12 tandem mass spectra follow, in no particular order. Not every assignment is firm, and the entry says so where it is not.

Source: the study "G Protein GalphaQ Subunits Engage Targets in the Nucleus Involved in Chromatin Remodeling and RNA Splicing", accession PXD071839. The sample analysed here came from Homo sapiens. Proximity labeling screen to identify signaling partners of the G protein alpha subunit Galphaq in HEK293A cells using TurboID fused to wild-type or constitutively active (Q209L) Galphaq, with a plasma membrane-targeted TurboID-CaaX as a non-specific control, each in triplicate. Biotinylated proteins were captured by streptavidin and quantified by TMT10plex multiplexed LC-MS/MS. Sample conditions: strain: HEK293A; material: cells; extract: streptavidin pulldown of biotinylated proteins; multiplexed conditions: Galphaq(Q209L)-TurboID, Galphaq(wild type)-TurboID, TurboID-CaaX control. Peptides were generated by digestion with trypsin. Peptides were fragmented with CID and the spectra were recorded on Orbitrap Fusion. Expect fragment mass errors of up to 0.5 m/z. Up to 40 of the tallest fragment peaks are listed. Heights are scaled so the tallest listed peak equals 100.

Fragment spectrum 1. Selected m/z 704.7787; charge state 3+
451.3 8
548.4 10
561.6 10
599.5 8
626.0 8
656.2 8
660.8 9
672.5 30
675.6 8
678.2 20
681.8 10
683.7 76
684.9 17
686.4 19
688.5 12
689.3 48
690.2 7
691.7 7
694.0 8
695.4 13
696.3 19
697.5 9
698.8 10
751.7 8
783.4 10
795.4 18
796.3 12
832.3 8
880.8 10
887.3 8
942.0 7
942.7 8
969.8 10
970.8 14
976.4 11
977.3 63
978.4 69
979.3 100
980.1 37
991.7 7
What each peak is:
451.3  y1
561.6  b4++
626.0  b5++
688.5  y9++
698.8  precursor-H2O+++
991.7  y6
Putative IDs:
#1 (tmtpro)-K(tmtpro)LRDEINLAK(tmtpro): 65%
#2 (tmtpro)-VQRPSLK(tmtpro)M(ox)PK(tmtpro): 5%

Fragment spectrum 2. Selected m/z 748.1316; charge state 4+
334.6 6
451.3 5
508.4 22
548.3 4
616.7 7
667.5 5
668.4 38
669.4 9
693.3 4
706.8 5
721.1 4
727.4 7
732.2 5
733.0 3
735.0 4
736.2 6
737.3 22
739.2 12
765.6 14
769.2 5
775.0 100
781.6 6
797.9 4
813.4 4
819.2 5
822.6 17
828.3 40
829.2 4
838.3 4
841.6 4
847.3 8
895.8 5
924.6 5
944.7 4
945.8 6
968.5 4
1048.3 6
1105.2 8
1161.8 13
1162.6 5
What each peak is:
451.3  y1
508.4  y2
668.4  y3
669.4  y3 13C
737.3  b13+++ or b1
775.0  b14+++
781.6  y4
828.3  b15+++
847.3  b16+++
924.6  b10++
1048.3  b12++
1105.2  b13++
1161.8  b14++
Putative IDs:
#1 (tmtpro)-K(tmtpro)HDADSFYQFSC(cam)NIC(cam)GK(tmtpro): 99%
Modified residues: a TMTpro tag on the N-terminus, a TMTpro tag on K1, carbamidomethylation on C12, carbamidomethylation on C15 and a TMTpro tag on K17
Explained intensity: 64%
Protein's organism: Homo sapiens

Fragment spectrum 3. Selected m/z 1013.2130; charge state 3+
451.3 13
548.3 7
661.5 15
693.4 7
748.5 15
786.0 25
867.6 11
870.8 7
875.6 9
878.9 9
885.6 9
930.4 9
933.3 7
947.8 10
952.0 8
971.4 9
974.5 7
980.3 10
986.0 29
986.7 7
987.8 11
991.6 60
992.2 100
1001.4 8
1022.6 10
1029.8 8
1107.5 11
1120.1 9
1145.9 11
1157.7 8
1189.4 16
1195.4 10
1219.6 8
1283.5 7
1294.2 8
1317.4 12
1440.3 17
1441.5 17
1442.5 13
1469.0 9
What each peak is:
451.3  y1
661.5  y3
748.5  y4
867.6  y5-H2O
875.6  b5
885.6  y5
1022.6  b6
1145.9  b18++
1189.4  b19++
1294.2  b21++
Putative IDs:
#1 (tmtpro)-LEAQEM(ox)PSQLFTLGASEHSPLK(tmtpro): 90%
Modified residues: a TMTpro tag on the N-terminus, oxidation on M6 and a TMTpro tag on K22
Explained intensity: 20%
Protein's organism: Homo sapiens

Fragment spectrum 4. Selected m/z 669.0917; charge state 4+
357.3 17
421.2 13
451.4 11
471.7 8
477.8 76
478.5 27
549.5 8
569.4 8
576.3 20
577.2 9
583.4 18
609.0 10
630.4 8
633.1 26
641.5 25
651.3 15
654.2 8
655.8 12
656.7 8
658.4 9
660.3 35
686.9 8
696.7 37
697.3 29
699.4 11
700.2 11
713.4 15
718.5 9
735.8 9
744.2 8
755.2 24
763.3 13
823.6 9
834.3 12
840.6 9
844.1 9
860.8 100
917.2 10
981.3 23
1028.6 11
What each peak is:
357.3  y6++ or y10+++
421.2  y8++
477.8  y9++
549.5  y15+++
576.3  y5
577.2  y5 13C
641.5  y12++
696.7  b9++ or y13-H2O++
713.4  y6
755.2  y14++
823.6  y15++
860.8  b12++
917.2  b13++
981.3  b15++
1028.6  b6
Putative IDs:
#1 (tmtpro)-YFLQATHVQPDDIGAHMNVGR: 99%
Modified residues: a TMTpro tag on the N-terminus
Explained intensity: 54%
Protein's organism: Homo sapiens

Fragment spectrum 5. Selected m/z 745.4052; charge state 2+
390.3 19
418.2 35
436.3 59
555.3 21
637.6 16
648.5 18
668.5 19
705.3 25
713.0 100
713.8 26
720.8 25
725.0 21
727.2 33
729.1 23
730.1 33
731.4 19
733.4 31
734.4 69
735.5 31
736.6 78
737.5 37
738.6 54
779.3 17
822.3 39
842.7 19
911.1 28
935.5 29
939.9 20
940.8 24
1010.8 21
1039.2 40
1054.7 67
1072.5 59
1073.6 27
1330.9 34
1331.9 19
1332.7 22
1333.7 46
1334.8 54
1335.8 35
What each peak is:
390.3  a1
418.2  y3-H2O or b1
436.3  y3
648.5  y5
668.5  b3
736.6  precursor-H2O++
822.3  y7
842.7  b5
935.5  y8
1054.7  b7
1072.5  y9
1073.6  y9 13C
Putative IDs:
#1 (tmtpro)-LHLSSPDNFR: 99%
Modified residues: a TMTpro tag on the N-terminus
Explained intensity: 34%
Protein's organism: Homo sapiens

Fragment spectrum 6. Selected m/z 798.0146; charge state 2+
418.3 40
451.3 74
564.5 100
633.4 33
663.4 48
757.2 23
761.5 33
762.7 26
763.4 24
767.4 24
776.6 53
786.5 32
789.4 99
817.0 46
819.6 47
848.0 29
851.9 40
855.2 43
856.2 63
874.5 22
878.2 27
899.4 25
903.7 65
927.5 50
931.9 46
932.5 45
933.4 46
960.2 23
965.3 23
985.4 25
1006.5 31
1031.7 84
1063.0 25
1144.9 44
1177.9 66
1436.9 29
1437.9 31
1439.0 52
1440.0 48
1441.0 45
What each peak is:
418.3  b1
451.3  y1
564.5  y2
633.4  b3
663.4  y3
776.6  y4
789.4  precursor-H2O++
819.6  b4
932.5  b5
1031.7  b6
1144.9  b7
1177.9  y7
Putative IDs:
#1 (tmtpro)-ITNWLVLK(tmtpro): 99%
Modified residues: a TMTpro tag on the N-terminus and a TMTpro tag on K8
Explained intensity: 42%
Protein's organism: Homo sapiens

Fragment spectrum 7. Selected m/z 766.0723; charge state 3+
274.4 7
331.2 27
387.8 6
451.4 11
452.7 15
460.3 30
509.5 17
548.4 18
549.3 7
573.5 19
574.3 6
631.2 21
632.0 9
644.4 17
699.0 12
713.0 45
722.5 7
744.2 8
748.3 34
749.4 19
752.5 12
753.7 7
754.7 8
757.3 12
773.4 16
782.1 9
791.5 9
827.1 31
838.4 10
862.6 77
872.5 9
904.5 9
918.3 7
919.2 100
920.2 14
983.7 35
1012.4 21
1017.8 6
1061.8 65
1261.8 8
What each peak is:
331.2  y3
460.3  y4
509.5  y9-H2O++ or b6++
631.2  b8++ or y11-H2O++
644.4  y6
713.0  b9++
744.2  y13-H2O++
773.4  y7
791.5  b4
827.1  b11++
862.6  b12++
872.5  y8
904.5  b5
919.2  b13++
983.7  b14++
1012.4  b15++
1017.8  b6
1061.8  b16++
1261.8  b8
Putative IDs:
#1 (tmtpro)-QETQLLEDYVEAIEGVR: 99%
Modified residues: a TMTpro tag on the N-terminus
Explained intensity: 69%
Protein's organism: Homo sapiens

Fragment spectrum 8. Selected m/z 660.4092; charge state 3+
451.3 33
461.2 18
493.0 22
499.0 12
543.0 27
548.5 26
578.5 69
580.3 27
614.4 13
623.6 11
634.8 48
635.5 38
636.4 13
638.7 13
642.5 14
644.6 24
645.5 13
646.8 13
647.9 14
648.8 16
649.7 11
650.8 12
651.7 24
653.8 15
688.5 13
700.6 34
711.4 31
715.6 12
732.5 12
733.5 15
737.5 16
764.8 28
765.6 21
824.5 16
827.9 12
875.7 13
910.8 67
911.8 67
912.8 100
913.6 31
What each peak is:
451.3  y1
543.0  b4++
578.5  b5++
580.3  y2
634.8  b6++
700.6  b7++
711.4  y3
737.5  b1
824.5  y4
Putative IDs:
#1 (tmtpro)-K(tmtpro)ALYALMEK(tmtpro): 99%
Modified residues: a TMTpro tag on the N-terminus, a TMTpro tag on K1 and a TMTpro tag on K9
Explained intensity: 30%
Protein's organism: Homo sapiens

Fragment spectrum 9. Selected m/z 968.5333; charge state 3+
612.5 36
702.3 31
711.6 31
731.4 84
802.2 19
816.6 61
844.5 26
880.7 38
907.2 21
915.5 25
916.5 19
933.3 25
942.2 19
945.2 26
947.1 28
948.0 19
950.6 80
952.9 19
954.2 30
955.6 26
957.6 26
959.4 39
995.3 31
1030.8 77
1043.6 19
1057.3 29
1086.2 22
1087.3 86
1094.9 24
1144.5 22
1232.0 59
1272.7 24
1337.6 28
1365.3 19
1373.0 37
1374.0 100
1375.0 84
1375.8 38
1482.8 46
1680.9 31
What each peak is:
612.5  b5++
711.6  b7++
731.4  y7
816.6  b9++
844.5  y8
880.7  b10++
915.5  y9
916.5  y9 13C
995.3  b12++
1030.8  b13++
1043.6  y10
1057.3  y17++
1087.3  b14++
1144.5  y11
1232.0  y20++
1272.7  y12
1365.3  b20++
1482.8  y14
1680.9  y16
Putative IDs:
#1 (tmtpro)-HGYEK(tmtpro)PTPIQTQAIPAIMSGR: 99%
Modified residues: a TMTpro tag on the N-terminus and a TMTpro tag on K5
Explained intensity: 51%
Protein's organism: Homo sapiens

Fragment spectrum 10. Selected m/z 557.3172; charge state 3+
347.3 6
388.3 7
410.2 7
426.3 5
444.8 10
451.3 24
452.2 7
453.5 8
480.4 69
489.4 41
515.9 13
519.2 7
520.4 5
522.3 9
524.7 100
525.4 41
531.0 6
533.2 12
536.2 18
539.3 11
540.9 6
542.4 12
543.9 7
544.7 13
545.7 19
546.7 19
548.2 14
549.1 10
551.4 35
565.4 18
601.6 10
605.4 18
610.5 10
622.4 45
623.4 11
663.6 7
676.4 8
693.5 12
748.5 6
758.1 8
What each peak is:
347.3  y4++
410.2  b5++
426.3  y6++
444.8  b6-H2O++
451.3  y1
452.2  y1 13C
480.4  b7-H2O++
489.4  b7++
515.9  b8-H2O++
524.7  b8++
551.4  precursor-H2O+++
565.4  y2
601.6  b10-H2O++
605.4  y3-NH3
610.5  b10++
622.4  y3
623.4  y3 13C
676.4  y4-NH3
693.5  y4
748.5  b4
Putative IDs:
#1 (tmtpro)-EVTNASAAGNK(tmtpro): 99%
Modified residues: a TMTpro tag on the N-terminus and a TMTpro tag on K11
Explained intensity: 66%
Protein's organism: Homo sapiens

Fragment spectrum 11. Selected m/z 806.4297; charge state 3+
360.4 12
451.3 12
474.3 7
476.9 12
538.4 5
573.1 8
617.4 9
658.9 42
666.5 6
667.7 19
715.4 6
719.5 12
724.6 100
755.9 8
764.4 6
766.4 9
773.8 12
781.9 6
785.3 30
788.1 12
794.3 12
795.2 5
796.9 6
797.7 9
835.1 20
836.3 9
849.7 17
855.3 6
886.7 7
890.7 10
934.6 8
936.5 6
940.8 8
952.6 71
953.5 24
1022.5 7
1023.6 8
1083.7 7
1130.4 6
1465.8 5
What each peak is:
451.3  y1
474.3  b8++
476.9  y6++
538.4  y2
573.1  b11-H2O++
617.4  b12++
658.9  b13-H2O++
667.7  b13++
724.6  b14-H2O++
764.4  y13++
781.9  b15++
855.3  y5
934.6  y6-H2O
952.6  y6
953.5  y6 13C
1083.7  y7
1465.8  b14
Putative IDs:
#1 (tmtpro)-GTGSGLIGASGATMPTDTSK(tmtpro): 90%
Modified residues: a TMTpro tag on the N-terminus and a TMTpro tag on K20
Explained intensity: 60%
Protein's organism: Homo sapiens

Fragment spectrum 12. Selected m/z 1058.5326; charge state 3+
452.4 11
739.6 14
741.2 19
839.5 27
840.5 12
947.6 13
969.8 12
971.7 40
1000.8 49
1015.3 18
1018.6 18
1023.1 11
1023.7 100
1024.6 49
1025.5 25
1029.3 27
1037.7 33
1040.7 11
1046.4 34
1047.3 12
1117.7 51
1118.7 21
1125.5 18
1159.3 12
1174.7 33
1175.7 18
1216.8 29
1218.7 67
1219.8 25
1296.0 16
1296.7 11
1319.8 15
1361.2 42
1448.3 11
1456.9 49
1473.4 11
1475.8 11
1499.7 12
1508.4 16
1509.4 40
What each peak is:
947.6  y8 or b8
969.8  b19-H2O++
1000.8  y19++
1018.6  b9
1029.3  y20++
1117.7  b10
1118.7  b10 13C
1174.7  b11
1175.7  b11 13C
1218.7  y11
1219.8  y11 13C
1456.9  b28++
1475.8  y14
Putative IDs:
#1 (tmtpro)-ETAAAAAGAVGPPGSWGAEPSSPAFEQLSR: 60%